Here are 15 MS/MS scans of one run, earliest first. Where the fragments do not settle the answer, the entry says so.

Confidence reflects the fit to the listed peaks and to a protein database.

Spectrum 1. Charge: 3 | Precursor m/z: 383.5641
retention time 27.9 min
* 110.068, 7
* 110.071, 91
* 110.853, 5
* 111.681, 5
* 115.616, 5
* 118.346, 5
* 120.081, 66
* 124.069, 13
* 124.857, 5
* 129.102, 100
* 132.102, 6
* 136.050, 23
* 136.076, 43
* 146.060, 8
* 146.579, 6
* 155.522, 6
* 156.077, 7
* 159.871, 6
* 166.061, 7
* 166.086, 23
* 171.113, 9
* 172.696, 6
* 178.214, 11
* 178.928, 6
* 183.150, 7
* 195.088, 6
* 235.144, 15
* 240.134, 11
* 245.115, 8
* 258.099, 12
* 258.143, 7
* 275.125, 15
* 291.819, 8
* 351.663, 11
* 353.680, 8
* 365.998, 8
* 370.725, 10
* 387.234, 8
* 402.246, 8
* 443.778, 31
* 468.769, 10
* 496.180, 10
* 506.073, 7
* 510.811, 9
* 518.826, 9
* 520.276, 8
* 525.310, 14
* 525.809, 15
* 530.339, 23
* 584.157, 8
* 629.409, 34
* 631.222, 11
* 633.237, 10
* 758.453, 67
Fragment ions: 132.102 y1, 402.246 y3, 530.339 y4, 629.409 y5, 758.453 y6, 443.778 y7++, 525.310 y8++, 520.276 b4, 370.725 y6-H2O++, 235.144 a2, 136.076 Imm-Y, 525.809 y8++ M+1
Rank 1: VYKEVKNRL
P(correct): 0.99
Elemental formula: C52H89N15O14

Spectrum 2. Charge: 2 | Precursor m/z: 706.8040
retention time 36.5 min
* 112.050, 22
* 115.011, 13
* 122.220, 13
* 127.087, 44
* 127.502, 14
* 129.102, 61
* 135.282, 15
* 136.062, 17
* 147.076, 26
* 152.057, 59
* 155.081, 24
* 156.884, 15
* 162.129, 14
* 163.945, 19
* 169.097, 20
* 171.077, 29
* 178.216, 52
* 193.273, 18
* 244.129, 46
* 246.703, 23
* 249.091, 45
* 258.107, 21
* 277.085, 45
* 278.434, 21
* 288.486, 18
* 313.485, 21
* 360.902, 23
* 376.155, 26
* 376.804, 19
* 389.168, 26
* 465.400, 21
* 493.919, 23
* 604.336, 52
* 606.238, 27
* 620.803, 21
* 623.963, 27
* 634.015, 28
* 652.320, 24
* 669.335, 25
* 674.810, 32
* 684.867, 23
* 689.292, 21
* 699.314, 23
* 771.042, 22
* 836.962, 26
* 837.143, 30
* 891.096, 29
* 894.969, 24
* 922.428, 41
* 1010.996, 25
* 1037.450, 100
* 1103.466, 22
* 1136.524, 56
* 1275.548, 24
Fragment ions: 922.428 y7, 1037.450 y8, 1136.524 y9, 277.085 b2, 376.155 b3, 1103.466 b9, 249.091 a2, 674.810 parent-CH4SO++
Rank 1: M(ox)EVDERPTEQY
P(correct): 0.75
Could also be: none of these, probability 0.25

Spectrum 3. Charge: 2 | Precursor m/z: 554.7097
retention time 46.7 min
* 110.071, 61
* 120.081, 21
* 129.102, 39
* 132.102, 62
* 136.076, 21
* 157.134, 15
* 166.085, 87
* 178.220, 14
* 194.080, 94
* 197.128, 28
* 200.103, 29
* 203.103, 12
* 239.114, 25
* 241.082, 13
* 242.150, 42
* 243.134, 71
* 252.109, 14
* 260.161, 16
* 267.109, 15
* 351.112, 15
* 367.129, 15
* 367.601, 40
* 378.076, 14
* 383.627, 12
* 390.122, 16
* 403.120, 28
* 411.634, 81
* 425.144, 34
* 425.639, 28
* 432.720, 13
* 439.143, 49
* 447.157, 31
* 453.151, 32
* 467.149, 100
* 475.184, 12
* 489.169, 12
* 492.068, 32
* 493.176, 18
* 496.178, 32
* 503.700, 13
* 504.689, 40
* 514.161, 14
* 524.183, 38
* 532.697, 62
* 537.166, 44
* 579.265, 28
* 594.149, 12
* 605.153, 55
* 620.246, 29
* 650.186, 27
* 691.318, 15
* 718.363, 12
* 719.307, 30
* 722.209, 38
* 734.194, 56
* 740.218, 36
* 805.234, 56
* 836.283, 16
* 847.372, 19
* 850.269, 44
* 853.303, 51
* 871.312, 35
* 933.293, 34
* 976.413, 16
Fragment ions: nothing assigned
Rank 1: unassigned

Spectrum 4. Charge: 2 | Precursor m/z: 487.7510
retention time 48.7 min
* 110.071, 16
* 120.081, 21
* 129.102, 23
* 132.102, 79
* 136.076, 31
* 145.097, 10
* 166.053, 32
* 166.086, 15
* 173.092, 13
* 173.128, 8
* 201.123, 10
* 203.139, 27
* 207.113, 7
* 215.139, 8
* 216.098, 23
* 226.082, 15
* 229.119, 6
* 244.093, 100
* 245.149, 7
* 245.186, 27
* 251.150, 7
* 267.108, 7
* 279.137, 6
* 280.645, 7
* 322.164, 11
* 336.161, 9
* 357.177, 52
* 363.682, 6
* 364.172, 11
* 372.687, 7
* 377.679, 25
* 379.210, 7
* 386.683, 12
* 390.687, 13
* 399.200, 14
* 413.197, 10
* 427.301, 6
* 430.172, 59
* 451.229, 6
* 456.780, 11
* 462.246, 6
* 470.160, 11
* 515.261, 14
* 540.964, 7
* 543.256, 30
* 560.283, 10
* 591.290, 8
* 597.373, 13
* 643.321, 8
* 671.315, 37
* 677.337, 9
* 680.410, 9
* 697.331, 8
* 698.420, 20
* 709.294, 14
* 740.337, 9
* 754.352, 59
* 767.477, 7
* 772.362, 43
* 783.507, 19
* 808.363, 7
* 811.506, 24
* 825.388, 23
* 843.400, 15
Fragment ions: 132.102 y1, 203.139 y2, 430.172 b3, 543.256 b4, 671.315 b5, 336.161 b5++, 772.362 b6, 386.683 b6++, 843.400 b7, 754.352 b6-H2O, 377.679 b6-H2O++, 825.388 b7-H2O, 413.197 b7-H2O++, 515.261 a4, 643.321 a5, 145.097 internal TA-CO, 173.092 internal TA, 251.150 internal HI, 267.108 internal EH, 379.210 internal HIQ, 110.071 Imm-H, 136.076 Imm-Y
Rank 1: YEHIQTAL
P(correct): 0.80
Could also be: none of these, probability 0.20

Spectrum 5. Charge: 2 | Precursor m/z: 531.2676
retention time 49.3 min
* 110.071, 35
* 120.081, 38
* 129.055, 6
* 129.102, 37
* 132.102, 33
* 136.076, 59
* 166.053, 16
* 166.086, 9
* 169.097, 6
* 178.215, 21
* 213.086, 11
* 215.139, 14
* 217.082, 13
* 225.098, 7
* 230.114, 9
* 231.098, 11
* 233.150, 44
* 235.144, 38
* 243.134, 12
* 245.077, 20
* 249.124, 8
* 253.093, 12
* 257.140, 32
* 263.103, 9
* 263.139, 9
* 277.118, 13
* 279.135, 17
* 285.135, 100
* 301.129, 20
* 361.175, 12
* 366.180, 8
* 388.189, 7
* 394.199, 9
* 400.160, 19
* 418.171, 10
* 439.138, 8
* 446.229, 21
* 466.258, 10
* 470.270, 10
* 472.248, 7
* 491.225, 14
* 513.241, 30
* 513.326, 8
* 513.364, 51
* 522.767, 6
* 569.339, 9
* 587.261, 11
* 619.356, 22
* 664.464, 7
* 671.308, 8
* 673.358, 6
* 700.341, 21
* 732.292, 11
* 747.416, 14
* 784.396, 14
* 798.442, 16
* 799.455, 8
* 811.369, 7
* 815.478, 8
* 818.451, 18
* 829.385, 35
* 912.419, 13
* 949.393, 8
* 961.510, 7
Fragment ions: 132.102 y1, 233.150 y2, 301.129 b2, 587.261 b5, 700.341 b6, 829.385 b7, 215.139 y2-H2O, 811.369 b7-H2O, 912.419 b8-H2O, 110.071 Imm-H, 136.076 Imm-Y
Rank 1: YHGQTLETL
P(correct): 0.90
Elemental formula: C47H72N12O16
Probably co-isolated: DEAQARIPY, charge 2, m/z 531.77; its peaks: 245.077 b2, 279.135 y2, 619.356 y5, 671.308 b6, 747.416 y6, 784.396 b7, 818.451 y7

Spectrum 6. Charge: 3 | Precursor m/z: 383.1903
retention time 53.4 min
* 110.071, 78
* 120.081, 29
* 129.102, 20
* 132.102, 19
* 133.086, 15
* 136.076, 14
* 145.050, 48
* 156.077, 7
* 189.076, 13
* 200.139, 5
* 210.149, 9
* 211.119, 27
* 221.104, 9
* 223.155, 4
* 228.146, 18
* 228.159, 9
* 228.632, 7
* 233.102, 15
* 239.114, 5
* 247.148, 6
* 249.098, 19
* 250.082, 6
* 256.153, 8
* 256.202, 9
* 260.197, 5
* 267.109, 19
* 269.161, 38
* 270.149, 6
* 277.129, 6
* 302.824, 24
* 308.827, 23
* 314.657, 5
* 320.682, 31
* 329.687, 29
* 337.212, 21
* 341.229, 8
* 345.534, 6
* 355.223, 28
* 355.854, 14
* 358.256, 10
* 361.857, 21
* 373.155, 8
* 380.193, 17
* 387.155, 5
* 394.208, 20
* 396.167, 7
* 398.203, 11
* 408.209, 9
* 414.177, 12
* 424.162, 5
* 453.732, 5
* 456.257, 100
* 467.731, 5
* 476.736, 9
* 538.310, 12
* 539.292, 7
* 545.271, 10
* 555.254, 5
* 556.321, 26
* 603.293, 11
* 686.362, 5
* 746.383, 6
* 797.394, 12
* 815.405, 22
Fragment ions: 132.102 y1, 269.161 y2, 398.203 y3, 545.271 y4, 228.146 b2, 341.229 b3, 456.257 b4, 228.632 b4++, 603.293 b5, 380.193 y3-H2O, 211.119 b2-NH3, 539.292 b5-CH4SO, 686.362 b6-CH4SO, 815.405 b7-CH4SO, 361.857 parent-CH4SO+++, 396.167 internal FEH-H2O, 414.177 internal FEH, 110.071 Imm-H, 120.081 Imm-F
Rank 1: ARLDM(ox)FEHI
P(correct): 0.99
Elemental formula: C50H78N14O15S

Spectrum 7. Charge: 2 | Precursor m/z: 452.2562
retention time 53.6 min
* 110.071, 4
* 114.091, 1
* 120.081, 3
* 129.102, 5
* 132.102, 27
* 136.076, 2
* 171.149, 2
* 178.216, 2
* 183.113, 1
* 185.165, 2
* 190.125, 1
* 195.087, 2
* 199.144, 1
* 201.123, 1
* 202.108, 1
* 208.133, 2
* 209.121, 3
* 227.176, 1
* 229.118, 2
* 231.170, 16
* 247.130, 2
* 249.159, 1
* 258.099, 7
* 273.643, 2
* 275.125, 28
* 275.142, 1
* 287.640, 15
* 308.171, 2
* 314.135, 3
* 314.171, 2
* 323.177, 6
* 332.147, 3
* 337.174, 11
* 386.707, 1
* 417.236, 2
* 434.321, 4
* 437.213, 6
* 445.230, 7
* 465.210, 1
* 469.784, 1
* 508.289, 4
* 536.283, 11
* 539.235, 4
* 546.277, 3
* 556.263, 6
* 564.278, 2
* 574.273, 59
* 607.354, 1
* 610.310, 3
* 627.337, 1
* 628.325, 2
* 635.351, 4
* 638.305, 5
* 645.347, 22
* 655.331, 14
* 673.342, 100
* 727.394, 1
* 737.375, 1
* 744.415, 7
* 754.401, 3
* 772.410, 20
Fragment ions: 132.102 y1, 231.170 y2, 275.125 b2, 332.147 b3, 445.230 b4, 574.273 b5, 287.640 b5++, 673.342 b6, 337.174 b6++, 772.410 b7, 386.707 b7++, 114.091 y1-H2O, 314.135 b3-H2O, 556.263 b5-H2O, 655.331 b6-H2O, 754.401 b7-H2O, 247.130 a2, 417.236 a4, 546.277 a5, 645.347 a6, 744.415 a7, 171.149 internal VV-CO, 195.087 internal HG, 199.144 internal VV, 201.123 internal EV-CO, 229.118 internal EV, 308.171 internal HGL, 437.213 internal HGLE, 110.071 Imm-H
Rank 1: HHGLEVVI
P(correct): 0.95
Elemental formula: C41H66N12O11

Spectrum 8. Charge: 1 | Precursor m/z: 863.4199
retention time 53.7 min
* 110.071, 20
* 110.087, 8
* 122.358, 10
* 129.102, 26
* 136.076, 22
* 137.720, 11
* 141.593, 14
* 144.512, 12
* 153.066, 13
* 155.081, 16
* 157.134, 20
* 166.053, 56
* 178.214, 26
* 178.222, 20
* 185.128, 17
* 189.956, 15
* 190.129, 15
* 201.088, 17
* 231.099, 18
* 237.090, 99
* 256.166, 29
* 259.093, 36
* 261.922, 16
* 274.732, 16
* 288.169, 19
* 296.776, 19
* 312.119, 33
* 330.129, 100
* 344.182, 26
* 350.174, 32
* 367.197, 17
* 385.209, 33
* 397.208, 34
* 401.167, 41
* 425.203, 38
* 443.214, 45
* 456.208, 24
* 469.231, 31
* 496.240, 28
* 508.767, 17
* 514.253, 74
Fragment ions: 166.053 y1, 237.090 y2, 350.174 y3, 259.093 b2, 330.129 b3, 443.214 b4, 514.253 b5, 425.203 b4-H2O, 496.240 b5-H2O, 231.099 a2, 157.134 internal AL-CO, 185.128 internal AL, 201.088 internal EA, 256.166 internal ALA, 385.209 internal EALA
Rank 1: EEALAIAM(ox)
P(correct): 0.90
Could also be: EEAIAVTM, probability 0.05
Another sequence also explains some of the peaks.
Elemental formula: C36H62N8O14S

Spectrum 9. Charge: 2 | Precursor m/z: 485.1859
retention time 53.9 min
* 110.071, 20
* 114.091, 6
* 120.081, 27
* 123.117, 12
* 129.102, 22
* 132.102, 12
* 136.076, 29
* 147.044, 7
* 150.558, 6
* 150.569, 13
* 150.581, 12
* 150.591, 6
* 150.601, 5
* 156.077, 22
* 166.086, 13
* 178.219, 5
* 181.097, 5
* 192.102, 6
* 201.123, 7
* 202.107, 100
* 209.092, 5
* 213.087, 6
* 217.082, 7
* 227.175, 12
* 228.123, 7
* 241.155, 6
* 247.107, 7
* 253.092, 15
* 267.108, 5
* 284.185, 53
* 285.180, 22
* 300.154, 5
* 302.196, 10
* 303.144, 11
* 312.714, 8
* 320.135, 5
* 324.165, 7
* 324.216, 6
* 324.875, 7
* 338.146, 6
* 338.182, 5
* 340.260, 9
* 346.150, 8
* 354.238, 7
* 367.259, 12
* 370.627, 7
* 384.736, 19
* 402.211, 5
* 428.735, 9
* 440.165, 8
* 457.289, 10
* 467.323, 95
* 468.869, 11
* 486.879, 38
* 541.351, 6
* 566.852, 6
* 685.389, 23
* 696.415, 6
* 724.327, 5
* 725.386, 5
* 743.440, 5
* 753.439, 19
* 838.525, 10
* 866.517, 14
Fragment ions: nothing assigned
Rank 1: none found

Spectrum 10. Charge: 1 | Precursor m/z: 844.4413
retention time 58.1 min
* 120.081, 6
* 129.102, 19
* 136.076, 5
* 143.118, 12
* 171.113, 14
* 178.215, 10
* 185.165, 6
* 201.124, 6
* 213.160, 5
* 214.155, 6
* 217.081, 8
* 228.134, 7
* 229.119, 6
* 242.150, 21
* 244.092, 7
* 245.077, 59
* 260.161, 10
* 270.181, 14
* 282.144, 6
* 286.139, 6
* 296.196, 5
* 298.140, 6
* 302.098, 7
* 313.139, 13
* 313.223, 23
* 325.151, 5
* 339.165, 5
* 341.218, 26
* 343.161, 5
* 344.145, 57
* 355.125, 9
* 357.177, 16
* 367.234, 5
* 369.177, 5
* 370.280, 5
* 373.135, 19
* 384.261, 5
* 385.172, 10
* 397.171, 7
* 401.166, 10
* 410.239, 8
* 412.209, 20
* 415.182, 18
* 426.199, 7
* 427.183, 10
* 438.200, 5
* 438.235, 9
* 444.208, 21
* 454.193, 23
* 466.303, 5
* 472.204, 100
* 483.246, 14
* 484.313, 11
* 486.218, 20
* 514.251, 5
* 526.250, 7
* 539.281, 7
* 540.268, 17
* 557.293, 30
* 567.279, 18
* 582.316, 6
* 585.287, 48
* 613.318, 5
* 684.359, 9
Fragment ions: 260.161 y3, 245.077 b2, 344.145 b3, 415.182 b4, 472.204 b5, 585.287 b6, 684.359 b7, 242.150 y3-H2O, 397.171 b4-H2O, 454.193 b5-H2O, 567.279 b6-H2O, 217.081 a2, 444.208 a5, 557.293 a6, 228.134 internal VAG, 270.181 internal GIV, 341.218 internal VAGI, 357.177 internal EVAG
Rank 1: DEVAGIVAA
P(correct): 0.95
Elemental formula: C36H61N9O14

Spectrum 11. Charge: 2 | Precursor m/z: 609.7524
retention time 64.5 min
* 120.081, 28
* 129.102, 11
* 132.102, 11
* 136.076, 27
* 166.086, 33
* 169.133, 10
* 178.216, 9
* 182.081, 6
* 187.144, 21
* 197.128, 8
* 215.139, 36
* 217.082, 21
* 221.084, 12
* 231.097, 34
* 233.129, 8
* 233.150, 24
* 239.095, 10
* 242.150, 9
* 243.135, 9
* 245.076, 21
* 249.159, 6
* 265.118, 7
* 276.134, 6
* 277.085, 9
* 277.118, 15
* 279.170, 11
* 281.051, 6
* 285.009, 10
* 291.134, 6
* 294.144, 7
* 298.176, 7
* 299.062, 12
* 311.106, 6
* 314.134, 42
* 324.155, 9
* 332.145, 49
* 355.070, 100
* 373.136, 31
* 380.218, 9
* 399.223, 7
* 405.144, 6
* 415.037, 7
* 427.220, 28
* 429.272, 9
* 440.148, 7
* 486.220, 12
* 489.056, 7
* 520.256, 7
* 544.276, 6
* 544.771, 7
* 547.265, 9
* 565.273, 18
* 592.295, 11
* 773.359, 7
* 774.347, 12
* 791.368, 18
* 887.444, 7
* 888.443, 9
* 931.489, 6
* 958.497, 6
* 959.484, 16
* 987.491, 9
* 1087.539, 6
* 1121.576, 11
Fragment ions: 166.086 y1, 294.144 y2, 245.076 b2, 373.136 b3, 486.220 b4, 276.134 y2-H2O, 277.118 y2-NH3, 217.082 a2, 405.144 internal M(ox)EQ, 440.148 internal YM(ox)E, 120.081 Imm-F, 136.076 Imm-Y
Rank 1: DEQLYM(ox)EQF
P(correct): 0.90
Elemental formula: C53H75N11O20S
Probably co-isolated: QHEGLPEPVTL, charge 2, m/z 610.32; its peaks: 132.102 y1, 233.150 y2, 429.272 y4, 565.273 b5, 791.368 b7, 987.491 b9

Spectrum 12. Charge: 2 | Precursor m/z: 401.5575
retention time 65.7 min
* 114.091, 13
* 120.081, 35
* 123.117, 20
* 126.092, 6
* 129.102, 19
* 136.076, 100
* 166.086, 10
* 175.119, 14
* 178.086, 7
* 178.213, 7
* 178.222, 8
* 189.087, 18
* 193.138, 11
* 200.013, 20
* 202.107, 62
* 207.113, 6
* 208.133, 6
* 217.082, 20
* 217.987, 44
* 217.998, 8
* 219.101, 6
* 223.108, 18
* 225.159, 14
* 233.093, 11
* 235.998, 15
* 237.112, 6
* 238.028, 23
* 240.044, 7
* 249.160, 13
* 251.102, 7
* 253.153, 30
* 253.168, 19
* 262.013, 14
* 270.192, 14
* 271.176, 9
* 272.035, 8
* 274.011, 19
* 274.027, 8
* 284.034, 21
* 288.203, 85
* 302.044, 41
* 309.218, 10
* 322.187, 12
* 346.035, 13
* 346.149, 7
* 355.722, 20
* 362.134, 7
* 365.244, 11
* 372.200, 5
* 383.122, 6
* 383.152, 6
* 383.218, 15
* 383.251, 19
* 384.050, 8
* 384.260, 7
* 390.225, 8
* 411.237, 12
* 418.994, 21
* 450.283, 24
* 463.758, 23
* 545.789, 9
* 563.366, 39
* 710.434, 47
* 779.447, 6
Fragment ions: nothing assigned
Rank 1: none found

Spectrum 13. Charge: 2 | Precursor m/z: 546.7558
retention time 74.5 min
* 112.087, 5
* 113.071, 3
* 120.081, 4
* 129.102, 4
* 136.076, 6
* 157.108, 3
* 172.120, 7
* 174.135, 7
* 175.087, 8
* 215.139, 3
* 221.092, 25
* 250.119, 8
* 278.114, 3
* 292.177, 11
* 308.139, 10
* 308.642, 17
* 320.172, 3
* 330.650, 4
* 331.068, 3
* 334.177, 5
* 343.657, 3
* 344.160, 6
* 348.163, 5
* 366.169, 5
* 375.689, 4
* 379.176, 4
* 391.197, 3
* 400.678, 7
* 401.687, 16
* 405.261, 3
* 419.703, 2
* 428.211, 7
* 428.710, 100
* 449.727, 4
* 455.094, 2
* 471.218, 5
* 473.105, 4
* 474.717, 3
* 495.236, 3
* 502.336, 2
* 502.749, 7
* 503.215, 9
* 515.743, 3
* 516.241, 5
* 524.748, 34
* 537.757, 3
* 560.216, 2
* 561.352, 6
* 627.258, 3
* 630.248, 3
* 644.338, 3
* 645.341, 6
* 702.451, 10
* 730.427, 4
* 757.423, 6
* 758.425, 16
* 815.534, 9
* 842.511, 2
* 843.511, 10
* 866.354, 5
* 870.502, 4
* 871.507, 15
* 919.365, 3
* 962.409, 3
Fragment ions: nothing assigned
Rank 1: none found

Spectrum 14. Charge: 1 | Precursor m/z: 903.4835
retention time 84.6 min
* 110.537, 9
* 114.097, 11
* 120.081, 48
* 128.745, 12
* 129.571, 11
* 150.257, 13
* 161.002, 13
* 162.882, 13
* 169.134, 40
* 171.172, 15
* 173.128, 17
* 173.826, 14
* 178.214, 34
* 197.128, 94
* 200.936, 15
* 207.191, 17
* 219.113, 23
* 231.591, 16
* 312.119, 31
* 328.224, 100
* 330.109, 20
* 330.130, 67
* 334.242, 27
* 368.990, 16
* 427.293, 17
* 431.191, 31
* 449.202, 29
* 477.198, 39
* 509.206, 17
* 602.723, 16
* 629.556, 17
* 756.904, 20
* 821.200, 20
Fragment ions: 328.224 y3, 427.293 y4, 330.130 b3, 477.198 b4, 449.202 a4, 120.081 Imm-F
Rank 1: EEAFVPVI
P(correct): 0.85
Could also be: none of these, probability 0.15
Elemental formula: C43H66N8O13

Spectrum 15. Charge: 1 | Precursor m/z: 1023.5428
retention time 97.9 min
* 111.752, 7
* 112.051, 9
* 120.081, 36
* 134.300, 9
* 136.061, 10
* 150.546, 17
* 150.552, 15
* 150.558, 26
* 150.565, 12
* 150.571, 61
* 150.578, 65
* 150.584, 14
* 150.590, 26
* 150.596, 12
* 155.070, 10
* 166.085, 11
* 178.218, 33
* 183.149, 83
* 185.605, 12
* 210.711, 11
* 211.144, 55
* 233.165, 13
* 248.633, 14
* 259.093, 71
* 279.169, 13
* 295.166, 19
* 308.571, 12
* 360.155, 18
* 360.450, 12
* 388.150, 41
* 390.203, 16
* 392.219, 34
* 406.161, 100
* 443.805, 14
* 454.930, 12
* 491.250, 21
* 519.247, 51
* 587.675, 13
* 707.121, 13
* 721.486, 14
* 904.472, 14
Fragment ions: 295.166 y2, 392.219 y3, 259.093 b2, 406.161 b3, 519.247 b4, 491.250 a4, 390.203 internal EFL, 120.081 Imm-F
Rank 1: EEFLIPIY
P(correct): 0.90
Elemental formula: C51H74N8O14

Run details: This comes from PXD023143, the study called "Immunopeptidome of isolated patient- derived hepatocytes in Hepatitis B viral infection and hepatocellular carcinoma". Sampled organism(s): Homo sapiens. Sample details: extract: HLA-I bound peptides (immunoprecipitation). Keep in mind that nobody digested this sample with a protease before measuring it. Which instrument and fragmentation? Orbitrap Fusion Lumos and HCD.